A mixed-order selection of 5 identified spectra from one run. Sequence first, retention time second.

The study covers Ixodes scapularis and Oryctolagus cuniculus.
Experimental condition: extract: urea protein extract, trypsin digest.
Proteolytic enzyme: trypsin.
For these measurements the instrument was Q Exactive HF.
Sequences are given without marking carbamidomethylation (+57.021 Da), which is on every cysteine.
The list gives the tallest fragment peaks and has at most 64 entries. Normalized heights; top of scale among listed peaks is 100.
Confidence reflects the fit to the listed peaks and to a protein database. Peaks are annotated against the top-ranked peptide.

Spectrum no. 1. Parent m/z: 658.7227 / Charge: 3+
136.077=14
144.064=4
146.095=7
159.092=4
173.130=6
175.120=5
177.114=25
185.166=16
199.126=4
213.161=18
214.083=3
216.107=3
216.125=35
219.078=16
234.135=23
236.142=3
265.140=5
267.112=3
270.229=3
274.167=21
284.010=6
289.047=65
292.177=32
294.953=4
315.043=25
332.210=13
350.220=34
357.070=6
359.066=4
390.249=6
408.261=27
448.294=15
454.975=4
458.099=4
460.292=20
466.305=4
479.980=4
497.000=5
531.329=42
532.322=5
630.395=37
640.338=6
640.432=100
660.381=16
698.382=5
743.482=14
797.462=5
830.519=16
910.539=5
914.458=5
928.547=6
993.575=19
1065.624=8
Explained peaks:
175.120: y1 +R
460.292: y4 +TIA
531.329: y5 +A
630.395: y6 +V
743.482: y7 +L
830.519: y8 +S
993.575: y9 +Y
213.161: b2 +VL
797.462: b9
910.539: b10 +I
185.166: a2
136.077: imm Y
Assignment: VLVTGAAGQIAYSLVATIAR (prob. 99%)
RT: 131.6 min

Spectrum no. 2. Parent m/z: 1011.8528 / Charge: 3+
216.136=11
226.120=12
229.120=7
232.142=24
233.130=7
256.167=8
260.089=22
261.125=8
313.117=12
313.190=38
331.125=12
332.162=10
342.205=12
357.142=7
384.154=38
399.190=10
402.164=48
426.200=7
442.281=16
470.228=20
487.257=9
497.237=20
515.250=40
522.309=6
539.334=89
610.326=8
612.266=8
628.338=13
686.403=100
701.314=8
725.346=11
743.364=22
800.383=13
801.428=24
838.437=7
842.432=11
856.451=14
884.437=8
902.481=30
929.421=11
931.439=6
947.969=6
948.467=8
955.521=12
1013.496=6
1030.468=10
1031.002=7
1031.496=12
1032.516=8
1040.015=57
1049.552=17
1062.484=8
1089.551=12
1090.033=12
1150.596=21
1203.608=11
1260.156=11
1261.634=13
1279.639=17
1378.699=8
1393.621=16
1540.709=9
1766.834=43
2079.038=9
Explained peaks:
232.142: y2 +GR
442.281: y4 +PL
539.334: y5 +P
686.403: y6 +F
801.428: y7 +D
902.481: y8 +T
1049.552: y9 +F
1150.596: y10 +T
1279.639: y11 +E
1378.699: y12 +V
1766.834: y15 +PMC
947.969: y16^2 +K
2079.038: y18 +PS
1040.015: y18^2
1089.551: y19^2 +V
1203.608: y21^2 +DL
1260.156: y22^2 +I
260.089: b3 +SGD
331.125: b4 +A
402.164: b5 +A
515.250: b6 +I
628.338: b7 +I
743.364: b8 +D
856.451: b9 +L
955.521: b10 +V
522.309: y5-17
1032.516: y9-17
1261.634: y11-18
1031.002: y18-18^2
1031.496: y18-17^2
313.117: b4-18
384.154: b5-18
497.237: b6-18
610.326: b7-18
725.346: b8-18
838.437: b9-18
487.257: a6
216.136: internal SK
229.120: internal ID
256.167: internal AAI
313.190: internal PSK
342.205: internal IID
701.314: internal PSKPMC
948.467: y16^2 isotope
Assignment: SGDAAIIDLVPSKPMCVETFTDFPPLGR (prob. 90%)
RT: 114.8 min

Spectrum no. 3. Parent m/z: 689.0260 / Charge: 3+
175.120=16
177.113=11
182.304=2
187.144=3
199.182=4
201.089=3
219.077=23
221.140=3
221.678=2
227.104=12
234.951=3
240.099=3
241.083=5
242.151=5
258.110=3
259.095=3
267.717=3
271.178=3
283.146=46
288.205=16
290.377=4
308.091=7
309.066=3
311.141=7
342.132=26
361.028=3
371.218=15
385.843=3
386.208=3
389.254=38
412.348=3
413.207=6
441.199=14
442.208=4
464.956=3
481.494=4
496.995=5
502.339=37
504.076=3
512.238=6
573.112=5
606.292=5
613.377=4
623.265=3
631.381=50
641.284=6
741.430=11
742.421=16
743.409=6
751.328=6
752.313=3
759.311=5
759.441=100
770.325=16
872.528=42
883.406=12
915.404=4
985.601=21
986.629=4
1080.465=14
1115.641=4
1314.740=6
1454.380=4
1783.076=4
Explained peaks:
175.120: y1 +R
288.205: y2 +L
389.254: y3 +T
502.339: y4 +I
631.381: y5 +E
759.441: y6 +Q
872.528: y7 +I
985.601: y8 +L
1314.740: y11 +AEE
311.141: b2 +FY
751.328: b6
1080.465: b9 +AEE
271.178: y2-17
613.377: y5-18
741.430: y6-18
742.421: y6-17
371.218: y6-18^2
283.146: a2
201.089: internal AE
227.104: internal PE
240.099: internal QE-18
241.083: internal EE-18
242.151: internal IQ
258.110: internal QE
259.095: internal EE
342.132: internal PED
441.199: internal PEDV
512.238: internal PEDVA
641.284: internal PEDVAE
Assignment: FYPEDVAEELIQEITLR (prob. 99%)
RT: 139.7 min

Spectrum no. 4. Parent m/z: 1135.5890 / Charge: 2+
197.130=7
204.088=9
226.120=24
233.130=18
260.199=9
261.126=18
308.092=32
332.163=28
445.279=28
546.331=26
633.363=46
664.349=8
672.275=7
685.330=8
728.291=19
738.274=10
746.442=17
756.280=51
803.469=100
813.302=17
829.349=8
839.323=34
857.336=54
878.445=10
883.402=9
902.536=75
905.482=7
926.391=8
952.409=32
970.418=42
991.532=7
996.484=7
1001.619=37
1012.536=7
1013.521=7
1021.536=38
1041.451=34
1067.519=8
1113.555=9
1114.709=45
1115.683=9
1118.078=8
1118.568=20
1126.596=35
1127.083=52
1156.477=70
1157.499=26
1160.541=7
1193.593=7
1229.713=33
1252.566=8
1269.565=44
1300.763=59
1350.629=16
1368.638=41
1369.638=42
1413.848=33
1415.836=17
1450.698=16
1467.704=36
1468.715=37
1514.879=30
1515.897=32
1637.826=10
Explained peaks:
260.199: y2 +IK
445.279: y4 +GQ
546.331: y5 +T
633.363: y6 +S
746.442: y7 +L
803.469: y8 +G
902.536: y9 +V
1001.619: y10 +V
1114.709: y11 +I
1229.713: y12 +D
1300.763: y13 +A
1413.848: y14 +I
1514.879: y15 +T
756.280: b7
857.336: b8 +T
970.418: b9 +I
1041.451: b10 +A
1156.477: b11 +D
1269.565: b12 +I
1368.638: b13 +V
1467.704: b14 +V
1637.826: b16 +GL
738.274: b7-18
839.323: b8-18
952.409: b9-18
1350.629: b13-18
728.291: a7
1126.596: precursor-18^2
1127.083: precursor-17^2
1369.638: b13 isotope
1468.715: b14 isotope
Assignment: SGETEDHTIADIVVGLSTGQIK (prob. 99%)
RT: 113.9 min

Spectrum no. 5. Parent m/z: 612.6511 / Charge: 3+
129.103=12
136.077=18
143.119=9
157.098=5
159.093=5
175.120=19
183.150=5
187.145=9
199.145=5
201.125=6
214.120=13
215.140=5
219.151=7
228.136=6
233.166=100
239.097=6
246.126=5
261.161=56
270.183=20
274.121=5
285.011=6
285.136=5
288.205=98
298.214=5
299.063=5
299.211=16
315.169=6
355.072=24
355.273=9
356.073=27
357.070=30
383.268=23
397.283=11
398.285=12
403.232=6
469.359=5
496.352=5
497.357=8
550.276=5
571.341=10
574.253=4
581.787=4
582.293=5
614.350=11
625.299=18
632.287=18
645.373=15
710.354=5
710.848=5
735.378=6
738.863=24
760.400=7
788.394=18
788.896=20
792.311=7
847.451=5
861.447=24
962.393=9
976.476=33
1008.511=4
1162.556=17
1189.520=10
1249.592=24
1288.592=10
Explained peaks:
175.120: y1 +R
288.205: y2 +L
403.232: y3 +D
645.373: y5 +NK
760.400: y6 +D
861.447: y7 +T
976.476: y8 +D
1162.556: y9 +W
581.787: y9^2
1249.592: y10 +S
625.299: y10^2
710.354: y12^2 +GI
738.863: y13^2 +G
788.394: y14^2 +V
261.161: b2 +LF
1288.592: b12-17
233.166: a2
129.103: internal VG-28
157.098: internal VG
201.125: internal IS
214.120: internal VGG
228.136: internal GGI
246.126: internal SW-28
274.121: internal SW
315.169: internal GGIS
159.093: imm W
582.293: y9^2 isotope
788.896: y14^2 isotope
Assignment: LFVGGISWDTDNKDLR (prob. 99%)
RT: 92.6 min